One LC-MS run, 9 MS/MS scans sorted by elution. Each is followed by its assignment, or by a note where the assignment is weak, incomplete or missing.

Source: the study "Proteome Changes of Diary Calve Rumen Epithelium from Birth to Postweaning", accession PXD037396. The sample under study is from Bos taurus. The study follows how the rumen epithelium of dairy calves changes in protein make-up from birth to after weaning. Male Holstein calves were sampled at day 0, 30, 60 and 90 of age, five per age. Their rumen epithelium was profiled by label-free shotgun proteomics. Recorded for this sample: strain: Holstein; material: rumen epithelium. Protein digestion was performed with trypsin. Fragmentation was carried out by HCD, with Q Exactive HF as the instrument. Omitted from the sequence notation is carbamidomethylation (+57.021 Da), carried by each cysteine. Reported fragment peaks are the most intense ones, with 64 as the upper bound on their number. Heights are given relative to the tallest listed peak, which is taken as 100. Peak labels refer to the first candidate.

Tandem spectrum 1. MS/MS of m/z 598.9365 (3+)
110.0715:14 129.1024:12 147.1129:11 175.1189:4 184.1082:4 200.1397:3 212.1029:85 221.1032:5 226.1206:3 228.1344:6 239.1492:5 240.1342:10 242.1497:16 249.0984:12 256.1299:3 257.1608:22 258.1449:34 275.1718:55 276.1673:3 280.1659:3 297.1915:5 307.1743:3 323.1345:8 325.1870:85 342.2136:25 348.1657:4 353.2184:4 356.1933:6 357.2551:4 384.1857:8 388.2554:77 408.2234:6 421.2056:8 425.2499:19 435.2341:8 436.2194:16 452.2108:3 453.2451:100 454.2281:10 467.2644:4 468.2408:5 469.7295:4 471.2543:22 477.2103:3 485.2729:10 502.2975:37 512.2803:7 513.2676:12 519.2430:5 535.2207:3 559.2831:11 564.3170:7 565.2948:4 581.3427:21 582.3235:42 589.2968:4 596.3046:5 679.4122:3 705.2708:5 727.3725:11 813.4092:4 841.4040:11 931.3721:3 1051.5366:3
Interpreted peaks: 175.1189 is y1+, 276.1673 is y2+, 559.2831 is y5+, 727.3725 is y7+, 705.2708 is b5+, 931.3721 is b7+, 110.0715 is imm. H
Proposed peptides: {"[Acetyl]-MEHHQPEHPAPGETR": "85%"}
Elemental formula: C75H111N25O25S
Bonds covered: 6 of 14
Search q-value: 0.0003
From protein: Ubiquitin carboxyl-terminal hydrolase MINDY-1 (MINDY1, Q2KJ22)
Protein positions: 1-15
Observed mass: 1793.788 Da
Order not shown by the fragments: M1-Q5, P6-E7, P9-A10, P11-E13

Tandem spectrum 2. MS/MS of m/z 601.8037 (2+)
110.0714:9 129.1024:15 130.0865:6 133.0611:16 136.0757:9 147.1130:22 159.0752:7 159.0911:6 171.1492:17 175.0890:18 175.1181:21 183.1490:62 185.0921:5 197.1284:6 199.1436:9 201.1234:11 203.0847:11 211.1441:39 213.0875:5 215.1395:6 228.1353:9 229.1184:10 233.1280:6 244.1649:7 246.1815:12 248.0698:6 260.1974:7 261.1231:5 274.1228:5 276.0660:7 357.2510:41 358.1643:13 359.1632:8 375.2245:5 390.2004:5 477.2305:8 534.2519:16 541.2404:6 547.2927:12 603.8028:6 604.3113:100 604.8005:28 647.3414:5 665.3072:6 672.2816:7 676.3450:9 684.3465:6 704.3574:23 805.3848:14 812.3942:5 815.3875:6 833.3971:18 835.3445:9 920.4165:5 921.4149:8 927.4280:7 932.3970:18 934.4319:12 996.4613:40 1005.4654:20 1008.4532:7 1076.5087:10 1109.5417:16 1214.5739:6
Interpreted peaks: 175.1181 is y1+, 704.3574 is y6+, 833.3971 is y7+, 815.3875 is y7-H2O+
Proposed peptides: {"IQQELEASER": "80%"}
Observed mass: 1201.593 Da

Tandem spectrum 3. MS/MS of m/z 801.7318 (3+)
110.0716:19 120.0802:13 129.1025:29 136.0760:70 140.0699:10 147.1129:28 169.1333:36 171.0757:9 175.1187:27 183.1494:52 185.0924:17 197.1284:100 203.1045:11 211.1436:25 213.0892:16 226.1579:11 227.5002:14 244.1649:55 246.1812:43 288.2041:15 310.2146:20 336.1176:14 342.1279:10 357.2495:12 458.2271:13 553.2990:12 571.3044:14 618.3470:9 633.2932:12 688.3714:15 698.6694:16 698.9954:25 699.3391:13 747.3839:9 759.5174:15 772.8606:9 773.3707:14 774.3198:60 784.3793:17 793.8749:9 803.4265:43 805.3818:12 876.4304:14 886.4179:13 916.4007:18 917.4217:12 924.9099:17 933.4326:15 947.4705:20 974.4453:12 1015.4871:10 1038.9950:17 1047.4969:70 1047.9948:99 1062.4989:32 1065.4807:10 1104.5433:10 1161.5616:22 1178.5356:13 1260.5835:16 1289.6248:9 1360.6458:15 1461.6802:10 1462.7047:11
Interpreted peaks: 147.1129 is y1+, 246.1812 is y2+, 618.3470 is y5+, 747.3839 is y6+, 876.4304 is y7+, 947.4705 is y8+, 1062.4989 is y9+, 1161.5616 is y10+, 1289.6248 is y11+, 1360.6458 is y12+, 1047.4969 is y18++, 698.6694 is y18+++, 197.1284 is b2+, 310.2146 is b3+, 129.1025 is y1-H2O+, 1038.9950 is y18-NH3++, 169.1333 is a2+, 342.1279 is int. PED, 458.2271 is int. AEEK, 136.0760 is imm. Y, 1047.9948 is y18++ 13C
Proposed peptides: {"VPIPEDKYTAQVDAEEKEDVK": "99%"}
Elemental formula: C105H167N25O39
Bonds covered: 12 of 20
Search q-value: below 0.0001
From protein: ATP synthase peripheral stalk subunit d, mitochondrial (ATP5PD, P13620)
Protein positions: 79-99
Observed mass: 2402.174 Da
Order not shown by the fragments: V1-P2, P4-T9, K17-D19

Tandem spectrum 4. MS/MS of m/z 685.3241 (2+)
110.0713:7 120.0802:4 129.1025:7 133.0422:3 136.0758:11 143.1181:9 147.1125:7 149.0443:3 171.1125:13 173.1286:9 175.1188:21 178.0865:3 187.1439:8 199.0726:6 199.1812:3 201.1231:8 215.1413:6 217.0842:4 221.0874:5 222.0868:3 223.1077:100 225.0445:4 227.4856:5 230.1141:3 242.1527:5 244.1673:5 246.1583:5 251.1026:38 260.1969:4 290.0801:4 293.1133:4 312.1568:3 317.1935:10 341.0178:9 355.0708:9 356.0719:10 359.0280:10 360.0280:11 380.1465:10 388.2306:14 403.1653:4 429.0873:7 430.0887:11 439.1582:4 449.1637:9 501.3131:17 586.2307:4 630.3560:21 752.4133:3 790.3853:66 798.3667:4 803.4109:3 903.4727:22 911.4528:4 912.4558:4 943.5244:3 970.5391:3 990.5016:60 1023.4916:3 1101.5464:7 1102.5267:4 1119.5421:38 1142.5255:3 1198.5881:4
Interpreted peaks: 175.1188 is y1+, 246.1583 is y2+, 317.1935 is y3+, 388.2306 is y4+, 501.3131 is y5+, 630.3560 is y6+, 790.3853 is y7+, 903.4727 is y8+, 990.5016 is y9+, 1119.5421 is y10+, 251.1026 is b2+, 380.1465 is b3+, 1101.5464 is y10-H2O+, 1102.5267 is y10-NH3+, 449.1637 is b4-H2O+, 223.1077 is a2+, 173.1286 is int. SL-CO, 201.1231 is int. SL, 290.0801 is int. CE, 293.1133 is int. YE, 403.1653 is int. LCE, 133.0422 is imm. C(cam), 136.0758 is imm. Y
Proposed peptides: {"SYESLCELAAAR": "99%"}
Elemental formula: C57H92N16O21S
Bonds covered: 10 of 11
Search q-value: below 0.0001
From protein: Spectrin beta chain (SPTBN2, A0AAA9TLS4)
Protein positions: 650-661
Observed mass: 1368.634 Da
Order not shown by the fragments: S1-Y2

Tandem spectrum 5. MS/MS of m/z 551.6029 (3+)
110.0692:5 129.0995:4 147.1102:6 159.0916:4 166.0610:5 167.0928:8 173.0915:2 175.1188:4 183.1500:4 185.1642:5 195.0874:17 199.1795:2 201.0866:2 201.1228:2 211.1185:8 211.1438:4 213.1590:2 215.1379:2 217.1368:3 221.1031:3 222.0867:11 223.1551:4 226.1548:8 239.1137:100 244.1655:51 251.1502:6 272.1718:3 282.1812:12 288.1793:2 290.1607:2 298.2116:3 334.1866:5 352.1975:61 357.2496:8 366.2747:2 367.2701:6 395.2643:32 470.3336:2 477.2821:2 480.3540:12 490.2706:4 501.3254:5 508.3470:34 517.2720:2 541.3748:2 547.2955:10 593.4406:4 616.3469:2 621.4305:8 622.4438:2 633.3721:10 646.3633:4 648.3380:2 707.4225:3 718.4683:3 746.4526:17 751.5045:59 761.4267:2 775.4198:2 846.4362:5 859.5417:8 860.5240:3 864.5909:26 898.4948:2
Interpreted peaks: 175.1188 is y1+, 490.2706 is y4+, 547.2955 is y5+, 646.3633 is y6+, 775.4198 is y7+, 846.4362 is y8+, 173.0915 is b2+
Proposed peptides: {"ATTTSDMVAEVGPAFR": "90%"}
Elemental formula: C70H113N19O25S
Bonds covered: 7 of 15
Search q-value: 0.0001
From protein: ATP-dependent (S)-NAD(P)H-hydrate dehydratase (NAXD, E1BNQ4)
Protein positions: 309-324
Observed mass: 1651.787 Da
Order not shown by the fragments: A1-T2, T3-V8, P13-F15
Likely interfering peptide: THLPLALLPK [z=2] - 147.1102 is y1+, 239.1137 is b2+, 244.1655 is y2+, 352.1975 is b3+, 357.2496 is y3+, 470.3336 is y4+, 633.3721 is b6+, 746.4526 is b7+, 751.5045 is y7+, 864.5909 is y8+

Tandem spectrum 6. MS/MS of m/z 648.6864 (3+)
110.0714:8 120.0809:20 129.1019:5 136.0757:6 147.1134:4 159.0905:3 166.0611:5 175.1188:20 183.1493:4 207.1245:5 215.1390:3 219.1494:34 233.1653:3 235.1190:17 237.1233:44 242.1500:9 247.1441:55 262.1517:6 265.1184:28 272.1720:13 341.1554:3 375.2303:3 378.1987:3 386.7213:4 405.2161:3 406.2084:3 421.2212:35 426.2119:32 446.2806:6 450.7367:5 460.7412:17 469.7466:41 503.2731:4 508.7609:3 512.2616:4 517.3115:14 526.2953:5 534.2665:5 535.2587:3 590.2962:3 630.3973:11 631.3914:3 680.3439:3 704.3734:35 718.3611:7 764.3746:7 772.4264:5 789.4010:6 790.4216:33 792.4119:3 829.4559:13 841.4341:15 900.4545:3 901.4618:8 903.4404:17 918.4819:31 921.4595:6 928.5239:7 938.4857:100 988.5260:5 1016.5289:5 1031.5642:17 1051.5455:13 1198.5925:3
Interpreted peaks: 147.1134 is y1+, 772.4264 is y6+, 386.7213 is y6++, 829.4559 is y7+, 928.5239 is y8+, 503.2731 is b4+, 590.2962 is b5+, 718.3611 is b6+, 789.4010 is b7+, 903.4404 is b8+, 1016.5289 is b9+, 508.7609 is b9++, 129.1019 is y1-H2O+, 988.5260 is a9+, 120.0809 is imm. F, 159.0905 is imm. W
Proposed peptides: {"RQFASQANIVGPWIQTK": "90%"}
Elemental formula: C88H138N26O24
Bonds covered: 9 of 16
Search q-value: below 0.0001
From protein: Alpha-actinin-4 (ACTN4, A5D7D1)
Protein positions: 652-668
Observed mass: 1943.037 Da
Order not shown by the fragments: R1-A4, P12-T16
Likely interfering peptide: TYIQCIAAISR [z=2] - 175.1188 is y1+, 262.1517 is y2+, 265.1184 is b2+, 517.3115 is y5+, 630.3973 is y6+, 790.4216 is y7+, 918.4819 is y8+, 1031.5642 is y9+

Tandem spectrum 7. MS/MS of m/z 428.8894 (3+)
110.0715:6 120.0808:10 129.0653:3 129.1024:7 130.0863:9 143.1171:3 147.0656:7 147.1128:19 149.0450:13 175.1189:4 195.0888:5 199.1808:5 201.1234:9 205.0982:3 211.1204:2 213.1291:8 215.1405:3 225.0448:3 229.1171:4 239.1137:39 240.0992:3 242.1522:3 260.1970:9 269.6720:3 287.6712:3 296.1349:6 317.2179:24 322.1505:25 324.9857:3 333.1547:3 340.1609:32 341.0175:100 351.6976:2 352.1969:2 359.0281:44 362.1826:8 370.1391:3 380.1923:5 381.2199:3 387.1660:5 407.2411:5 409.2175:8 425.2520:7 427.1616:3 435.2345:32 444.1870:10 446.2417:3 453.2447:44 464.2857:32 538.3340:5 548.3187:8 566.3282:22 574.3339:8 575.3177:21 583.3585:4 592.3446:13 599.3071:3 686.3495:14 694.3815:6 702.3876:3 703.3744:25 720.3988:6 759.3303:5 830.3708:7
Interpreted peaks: 175.1189 is y1+, 599.3071 is y4+, 759.3303 is y5+, 830.3708 is y6+, 686.3495 is b6+, 199.1808 is a2+, 110.0715 is imm. H
Proposed peptides: {"LLDIACWTHR": "90%"}
Elemental formula: C57H89N17O15S
Bonds covered: 4 of 9
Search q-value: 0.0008
Observed mass: 1283.646 Da
Order not shown by the fragments: L1-I4, W7-H9

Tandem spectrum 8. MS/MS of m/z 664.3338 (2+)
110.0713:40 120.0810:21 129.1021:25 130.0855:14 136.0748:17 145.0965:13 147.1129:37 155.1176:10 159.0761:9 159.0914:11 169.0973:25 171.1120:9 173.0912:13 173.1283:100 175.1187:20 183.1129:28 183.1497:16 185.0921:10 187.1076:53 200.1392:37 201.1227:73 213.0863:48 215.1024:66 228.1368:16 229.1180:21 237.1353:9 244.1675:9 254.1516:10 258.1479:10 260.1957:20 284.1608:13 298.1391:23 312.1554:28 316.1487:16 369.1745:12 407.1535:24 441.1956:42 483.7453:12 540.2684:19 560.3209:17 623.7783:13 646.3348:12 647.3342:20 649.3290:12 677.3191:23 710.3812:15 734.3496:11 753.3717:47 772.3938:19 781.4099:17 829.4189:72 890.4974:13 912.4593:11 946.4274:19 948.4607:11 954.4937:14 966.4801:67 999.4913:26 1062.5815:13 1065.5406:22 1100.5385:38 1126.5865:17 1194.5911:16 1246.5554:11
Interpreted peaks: 175.1187 is y1+, 710.3812 is y6+, 912.4593 is y8+, 999.4913 is y9+, 1100.5385 is y10+, 228.1368 is b2+, 312.1554 is b3-NH3+, 200.1392 is a2+, 136.0748 is imm. Y
Proposed peptides: {"NLTSMATTYLGR": "90%"}
Elemental formula: C56H94N16O19S
Bonds covered: 5 of 11
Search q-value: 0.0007
From protein: Golgi apparatus membrane protein TVP23 homolog B (TVP23B, Q29S14)
Protein positions: 181-192
Observed mass: 1326.653 Da
Order not shown by the fragments: N1-L2, M5-A6, T7-G11

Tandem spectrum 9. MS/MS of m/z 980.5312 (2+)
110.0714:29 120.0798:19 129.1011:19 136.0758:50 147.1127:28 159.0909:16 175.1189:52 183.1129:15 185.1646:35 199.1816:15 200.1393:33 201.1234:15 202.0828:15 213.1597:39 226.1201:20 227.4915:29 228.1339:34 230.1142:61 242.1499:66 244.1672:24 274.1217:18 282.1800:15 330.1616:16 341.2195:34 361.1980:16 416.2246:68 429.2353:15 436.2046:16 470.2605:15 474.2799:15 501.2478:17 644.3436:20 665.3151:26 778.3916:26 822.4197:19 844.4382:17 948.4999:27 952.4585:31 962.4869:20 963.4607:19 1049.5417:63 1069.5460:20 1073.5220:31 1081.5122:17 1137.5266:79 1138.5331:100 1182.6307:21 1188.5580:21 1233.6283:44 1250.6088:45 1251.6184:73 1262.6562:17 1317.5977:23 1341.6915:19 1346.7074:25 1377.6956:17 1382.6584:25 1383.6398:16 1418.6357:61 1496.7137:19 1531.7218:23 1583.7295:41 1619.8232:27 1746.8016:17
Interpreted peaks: 147.1127 is y1+, 1233.6283 is y13+, 1346.7074 is y14+, 1619.8232 is y16+, 228.1339 is b2+, 341.2195 is b3+, 501.2478 is b4+, 1188.5580 is b11+, 129.1011 is y1-H2O+, 201.1234 is y2-NH3+, 200.1393 is a2+
Proposed peptides: {"QVICLLGDDSSTGIGILAK": "90%"}
Elemental formula: C84H146N22O29S
Bonds covered: 7 of 18
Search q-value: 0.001
From protein: Enhancer of mRNA-decapping protein 4 (EDC4, E1BJH1)
Protein positions: 79-97
Observed mass: 1959.048 Da
Order not shown by the fragments: Q1-V2, G7-S11, T12-A18
Likely interfering peptide: LQVELDNVTGLLTQSDSK [z=2] - 242.1499 is b2+, 436.2046 is y4+, 470.2605 is b4+, 778.3916 is y7+, 948.4999 is y9+, 1049.5417 is y10+, 1069.5460 is b10+, 1182.6307 is b11+, 1262.6562 is y12+